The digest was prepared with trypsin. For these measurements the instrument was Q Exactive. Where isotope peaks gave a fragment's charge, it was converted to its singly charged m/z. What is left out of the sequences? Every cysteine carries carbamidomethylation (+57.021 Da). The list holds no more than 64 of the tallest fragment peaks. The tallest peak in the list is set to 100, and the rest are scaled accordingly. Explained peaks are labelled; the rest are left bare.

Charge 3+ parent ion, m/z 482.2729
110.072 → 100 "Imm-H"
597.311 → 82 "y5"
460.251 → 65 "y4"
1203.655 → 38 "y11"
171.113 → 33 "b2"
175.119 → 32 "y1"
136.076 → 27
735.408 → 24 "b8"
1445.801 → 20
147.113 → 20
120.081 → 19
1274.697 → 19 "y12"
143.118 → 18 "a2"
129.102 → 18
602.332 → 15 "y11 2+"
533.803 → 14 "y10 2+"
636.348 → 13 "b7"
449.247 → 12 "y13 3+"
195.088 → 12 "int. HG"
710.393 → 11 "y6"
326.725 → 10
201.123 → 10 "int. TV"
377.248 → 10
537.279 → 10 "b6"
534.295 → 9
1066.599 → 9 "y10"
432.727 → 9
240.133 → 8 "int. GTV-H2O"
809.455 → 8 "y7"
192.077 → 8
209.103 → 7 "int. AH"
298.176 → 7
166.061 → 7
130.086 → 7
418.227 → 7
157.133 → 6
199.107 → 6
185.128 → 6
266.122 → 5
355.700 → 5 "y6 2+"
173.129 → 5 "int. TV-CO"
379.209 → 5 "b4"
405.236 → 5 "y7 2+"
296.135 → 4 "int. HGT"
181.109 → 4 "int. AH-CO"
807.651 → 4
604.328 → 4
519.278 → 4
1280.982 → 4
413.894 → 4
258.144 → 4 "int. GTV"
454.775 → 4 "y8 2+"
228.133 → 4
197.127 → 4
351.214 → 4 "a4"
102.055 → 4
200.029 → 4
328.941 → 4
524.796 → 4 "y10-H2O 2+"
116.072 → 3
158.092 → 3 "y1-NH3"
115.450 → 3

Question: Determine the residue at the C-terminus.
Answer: Arginine [R].

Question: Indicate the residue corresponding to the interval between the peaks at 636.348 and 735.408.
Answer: They sit 99.060 apart, and that matches valine (V) (residue mass 99.068).

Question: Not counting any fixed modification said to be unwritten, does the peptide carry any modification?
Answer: No reportable modification.

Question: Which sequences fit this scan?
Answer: VAAHGTVVLHGLDR (0.99)